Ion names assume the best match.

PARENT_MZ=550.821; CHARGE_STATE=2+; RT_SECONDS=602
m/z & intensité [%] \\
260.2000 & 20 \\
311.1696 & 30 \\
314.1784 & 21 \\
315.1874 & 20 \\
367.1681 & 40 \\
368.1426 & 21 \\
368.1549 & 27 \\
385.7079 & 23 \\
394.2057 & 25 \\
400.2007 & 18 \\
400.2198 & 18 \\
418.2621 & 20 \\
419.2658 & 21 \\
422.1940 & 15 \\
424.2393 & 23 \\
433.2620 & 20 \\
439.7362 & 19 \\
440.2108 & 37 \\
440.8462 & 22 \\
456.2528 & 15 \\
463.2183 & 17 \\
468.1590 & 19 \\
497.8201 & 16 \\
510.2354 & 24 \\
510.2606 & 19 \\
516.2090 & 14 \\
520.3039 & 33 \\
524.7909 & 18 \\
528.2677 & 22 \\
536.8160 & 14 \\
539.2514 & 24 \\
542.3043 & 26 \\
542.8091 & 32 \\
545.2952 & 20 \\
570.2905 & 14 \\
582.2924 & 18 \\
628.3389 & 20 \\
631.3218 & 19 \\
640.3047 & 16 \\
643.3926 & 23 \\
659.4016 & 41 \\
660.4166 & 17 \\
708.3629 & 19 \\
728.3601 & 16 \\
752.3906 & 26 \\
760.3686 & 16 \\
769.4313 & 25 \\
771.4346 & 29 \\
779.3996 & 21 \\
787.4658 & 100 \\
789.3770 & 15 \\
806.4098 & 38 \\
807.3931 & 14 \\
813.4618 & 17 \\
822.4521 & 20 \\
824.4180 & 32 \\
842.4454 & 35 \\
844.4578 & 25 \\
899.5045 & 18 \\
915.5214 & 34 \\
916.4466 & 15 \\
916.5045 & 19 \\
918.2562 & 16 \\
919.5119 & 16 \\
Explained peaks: y2 +LK = 260.2000, y4 +SA = 418.2621, y6 +QL = 659.4016, y7 +Q = 787.4658, y8 +Q = 915.5214, b2 +[Carbamidomethyl]-KQ = 314.1784, b4 +QQ = 570.2905, b6^2 +LS = 385.7079, b6-H2O = 752.3906, b7-NH3 = 824.4180, precursor-NH3^2 = 542.3043, precursor-NH3^2 M+1 = 542.8091
Best hit: [Carbamidomethyl]-KQQQLSALK
Estimated confidence: about even
Other candidates: K[Carbamidomethyl]QQQLSALK [less likely]
Protein: Myosin-10 (Myh10, Q9JLT0); Observed mass: 1099.627 Da

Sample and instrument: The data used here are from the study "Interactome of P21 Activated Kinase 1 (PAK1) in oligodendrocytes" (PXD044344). Sample source (organism): Rattus norvegicus. Sample details: material: primary oligodendrocyte culture cells; treatment: anti-PAK1 immunoprecipitation; time: 4 days in vitro; extract: PAK1 immunoprecipitate, in-gel trypsin digest. Digest: trypsin. These spectra were measured on timsTOF Pro.